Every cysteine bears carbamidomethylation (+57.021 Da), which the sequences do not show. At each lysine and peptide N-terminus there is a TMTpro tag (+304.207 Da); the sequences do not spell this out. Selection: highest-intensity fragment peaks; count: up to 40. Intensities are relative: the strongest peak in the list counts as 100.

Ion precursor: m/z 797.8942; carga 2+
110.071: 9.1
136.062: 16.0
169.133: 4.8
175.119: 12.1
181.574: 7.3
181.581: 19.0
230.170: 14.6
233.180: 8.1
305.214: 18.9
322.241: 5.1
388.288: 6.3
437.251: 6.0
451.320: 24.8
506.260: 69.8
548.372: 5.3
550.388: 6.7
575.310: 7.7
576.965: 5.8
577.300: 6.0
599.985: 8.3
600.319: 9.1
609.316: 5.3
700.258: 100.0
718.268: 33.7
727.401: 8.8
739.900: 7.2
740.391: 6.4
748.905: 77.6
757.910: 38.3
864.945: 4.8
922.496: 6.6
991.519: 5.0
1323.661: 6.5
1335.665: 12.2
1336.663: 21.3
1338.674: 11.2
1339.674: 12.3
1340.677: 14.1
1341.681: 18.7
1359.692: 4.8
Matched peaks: 748.905 precursor-H3PO4(2+), 305.214 tag ion, 175.119 y1, 575.310 b3-H3PO4, 922.496 y8, 437.251 y3, 991.519 y9-H3PO4
Potential peptides: {"SNS(+79.97)ISVGEVYR": "moderate", "S(+79.97)NSISVGEVYR": "very low"}
Localization is not certain.
Protein: Leucine-rich repeat serine/threonine-protein kinase 2 (Lrrk2, Q5S006) | Neutral mass: 1593.774 Da

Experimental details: The sample derives from Mus musculus. Experimental condition: material: bone marrow-derived macrophages. Digested with trypsin. The instrument in this experiment was Orbitrap Eclipse; ions were fragmented by HCD.